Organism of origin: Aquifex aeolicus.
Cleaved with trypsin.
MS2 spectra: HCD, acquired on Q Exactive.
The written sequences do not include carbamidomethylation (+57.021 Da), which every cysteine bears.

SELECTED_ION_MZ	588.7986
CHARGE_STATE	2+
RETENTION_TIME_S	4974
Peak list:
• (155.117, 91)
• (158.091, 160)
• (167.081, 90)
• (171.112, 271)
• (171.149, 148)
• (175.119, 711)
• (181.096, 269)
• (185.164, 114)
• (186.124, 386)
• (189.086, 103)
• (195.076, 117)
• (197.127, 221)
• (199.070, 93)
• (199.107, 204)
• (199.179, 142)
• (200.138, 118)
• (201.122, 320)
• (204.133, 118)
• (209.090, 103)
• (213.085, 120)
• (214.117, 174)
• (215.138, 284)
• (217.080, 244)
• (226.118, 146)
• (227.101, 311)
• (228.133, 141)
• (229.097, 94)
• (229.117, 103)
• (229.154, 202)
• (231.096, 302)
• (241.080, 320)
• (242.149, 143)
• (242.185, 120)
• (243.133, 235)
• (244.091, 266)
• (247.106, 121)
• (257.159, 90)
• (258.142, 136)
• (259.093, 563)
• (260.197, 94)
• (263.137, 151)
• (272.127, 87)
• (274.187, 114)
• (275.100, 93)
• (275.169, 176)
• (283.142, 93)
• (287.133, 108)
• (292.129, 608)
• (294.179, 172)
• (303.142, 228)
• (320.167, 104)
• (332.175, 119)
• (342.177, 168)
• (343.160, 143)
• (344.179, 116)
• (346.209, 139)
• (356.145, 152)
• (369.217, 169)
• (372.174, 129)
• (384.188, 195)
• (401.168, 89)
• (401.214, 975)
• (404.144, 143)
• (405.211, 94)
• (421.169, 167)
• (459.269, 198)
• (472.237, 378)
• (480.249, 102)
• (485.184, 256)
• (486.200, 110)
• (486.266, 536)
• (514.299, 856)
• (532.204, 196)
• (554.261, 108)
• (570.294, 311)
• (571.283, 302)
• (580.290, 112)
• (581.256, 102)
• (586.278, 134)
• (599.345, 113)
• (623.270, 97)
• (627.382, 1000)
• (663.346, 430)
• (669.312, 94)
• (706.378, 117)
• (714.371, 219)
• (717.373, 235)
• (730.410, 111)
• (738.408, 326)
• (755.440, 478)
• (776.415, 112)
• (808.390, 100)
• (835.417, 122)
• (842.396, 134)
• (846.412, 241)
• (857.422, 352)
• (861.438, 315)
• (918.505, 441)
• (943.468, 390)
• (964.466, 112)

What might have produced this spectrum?
EEYQILPER
Match confidence: secure

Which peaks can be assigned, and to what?
175.119 (y1); 401.214 (y3); 514.299 (y4); 627.382 (y5); 755.440 (y6); 918.505 (y7); 259.093 (b2); 158.091 (y1-17); 287.133 (y2-17); 384.188 (y3-17); 738.408 (y6-17); 369.217 (y6-18^2); 241.080 (b2-18); 404.144 (b3-18); 532.204 (b4-18); 231.096 (a2); 580.290 (precursor-17^2); 405.211 (int. YQI); 421.169 (int. EYQ)

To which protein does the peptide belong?
Uncharacterized protein aq_1029 (aq_1029, O67138), residues 70 to 78.

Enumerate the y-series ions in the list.
y1, y3, y4, y5, y6 and y7.

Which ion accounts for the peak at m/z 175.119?
m/z 175.119: y1, the last residue (R), charge 1+.